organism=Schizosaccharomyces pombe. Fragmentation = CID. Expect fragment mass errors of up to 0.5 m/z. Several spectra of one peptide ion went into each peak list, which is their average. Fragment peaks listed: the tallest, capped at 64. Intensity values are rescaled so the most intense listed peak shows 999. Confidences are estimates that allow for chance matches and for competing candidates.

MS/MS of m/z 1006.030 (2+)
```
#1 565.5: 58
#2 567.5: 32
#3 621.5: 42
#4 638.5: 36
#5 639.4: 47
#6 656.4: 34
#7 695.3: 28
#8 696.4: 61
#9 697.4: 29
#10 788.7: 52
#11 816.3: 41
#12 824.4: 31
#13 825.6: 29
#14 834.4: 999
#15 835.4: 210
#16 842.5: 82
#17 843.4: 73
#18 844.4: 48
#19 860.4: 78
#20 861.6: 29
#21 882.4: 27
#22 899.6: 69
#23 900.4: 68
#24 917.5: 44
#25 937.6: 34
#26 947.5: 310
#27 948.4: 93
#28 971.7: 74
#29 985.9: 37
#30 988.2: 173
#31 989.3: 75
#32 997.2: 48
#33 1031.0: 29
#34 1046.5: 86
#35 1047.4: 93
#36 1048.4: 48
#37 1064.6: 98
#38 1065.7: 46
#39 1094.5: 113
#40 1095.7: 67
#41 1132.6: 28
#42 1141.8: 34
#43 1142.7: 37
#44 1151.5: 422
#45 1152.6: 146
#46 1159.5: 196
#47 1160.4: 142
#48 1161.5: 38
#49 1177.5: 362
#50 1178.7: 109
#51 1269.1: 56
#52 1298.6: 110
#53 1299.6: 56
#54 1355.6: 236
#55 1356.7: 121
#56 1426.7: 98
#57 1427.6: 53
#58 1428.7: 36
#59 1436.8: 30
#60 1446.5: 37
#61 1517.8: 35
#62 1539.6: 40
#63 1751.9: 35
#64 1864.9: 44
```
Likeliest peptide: QTLELAGFGFLPGDASFLK (high)
Modified residues: none; Theoretical neutral mass: 2010.0462 Da; Share of listed intensity explained: 77%; Cleavages seen: 9 of 18; Protein match: SAM50-like protein SPAC17C9.06 (SPAC17C9.06, Q10478); Residues: 289-307; Organism: Schizosaccharomyces pombe; Order not shown by the fragments: Q1-L5, P12-A15, S16-F17, L18-K19
Fragment assignments: 834.4 = y(8), 947.5 = y(9), 1094.5 = y(10), 1151.5 = y(11), 1298.6 = y(12), 1355.6 = y(13), 1426.7 = y(14), 656.4 = b(6), 860.4 = b(8), 917.5 = b(9), 1064.6 = b(10), 1177.5 = b(11), 1517.8 = b(15), 1751.9 = b(17), 816.3 = y(8)-H2O, 639.4 = b(6)-NH3, 695.3 = b(7)-H2O, 696.4 = b(7)-NH3, 842.5 = b(8)-H2O, 1046.5 = b(10)-H2O, 1047.4 = b(10)-NH3, 1159.5 = b(11)-H2O, 697.4 = b(7)-NH3 13C, 835.4 = y(8) 13C, 861.6 = b(8) 13C, 948.4 = y(9) 13C, 1048.4 = b(10)-NH3 13C, 1065.7 = b(10) 13C, 1095.7 = y(10) 13C, 1152.6 = y(11) 13C, 1160.4 = b(11)-H2O 13C, 1178.7 = b(11) 13C, 1299.6 = y(12) 13C, 1356.7 = y(13) 13C, 1427.6 = y(14) 13C